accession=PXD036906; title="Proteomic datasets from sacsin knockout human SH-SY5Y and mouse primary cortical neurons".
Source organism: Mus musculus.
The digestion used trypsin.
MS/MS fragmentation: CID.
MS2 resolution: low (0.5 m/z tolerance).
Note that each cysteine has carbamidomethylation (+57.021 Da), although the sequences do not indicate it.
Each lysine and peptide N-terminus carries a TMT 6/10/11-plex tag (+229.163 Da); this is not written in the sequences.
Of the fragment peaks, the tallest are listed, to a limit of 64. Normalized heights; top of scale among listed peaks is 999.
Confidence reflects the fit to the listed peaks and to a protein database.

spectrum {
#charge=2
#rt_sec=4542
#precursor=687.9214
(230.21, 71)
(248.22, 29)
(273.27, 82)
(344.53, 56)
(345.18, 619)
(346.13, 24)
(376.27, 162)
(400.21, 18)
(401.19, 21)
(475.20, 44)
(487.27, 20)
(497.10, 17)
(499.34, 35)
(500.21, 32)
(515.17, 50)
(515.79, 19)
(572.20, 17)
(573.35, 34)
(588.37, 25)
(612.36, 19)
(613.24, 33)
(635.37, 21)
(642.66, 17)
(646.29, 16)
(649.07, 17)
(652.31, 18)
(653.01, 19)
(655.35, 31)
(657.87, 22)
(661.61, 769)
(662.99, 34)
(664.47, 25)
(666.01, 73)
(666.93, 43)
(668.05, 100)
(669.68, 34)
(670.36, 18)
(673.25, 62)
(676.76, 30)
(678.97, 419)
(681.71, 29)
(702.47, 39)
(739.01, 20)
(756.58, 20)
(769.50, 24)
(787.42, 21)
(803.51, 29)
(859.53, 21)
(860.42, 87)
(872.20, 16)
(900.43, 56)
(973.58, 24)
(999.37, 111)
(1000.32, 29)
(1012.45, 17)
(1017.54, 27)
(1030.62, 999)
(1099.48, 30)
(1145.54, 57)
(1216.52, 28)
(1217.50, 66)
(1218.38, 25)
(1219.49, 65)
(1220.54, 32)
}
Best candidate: N(deam)GIGTNLVK
Certainty: 0.99
Lower-ranked matches: none in contention
PTMs: deamidation on N1 | Formula: C55[13C]8H109N13[15N]2O18 | Matched intensity: 56% | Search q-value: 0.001 | Protein's organism: Mus musculus
Matched peaks:
mz,ion
376.27,y1
475.20,y2
588.37,y3
702.47,y4
803.51,y5
860.42,y6
973.58,y7
1030.62,y8
345.18,b1
515.17,b3
572.20,b4
673.25,b5
787.42,b6
900.43,b7
999.37,b8
655.35,b5-18
678.97,prec-18^2
1000.32,b8+i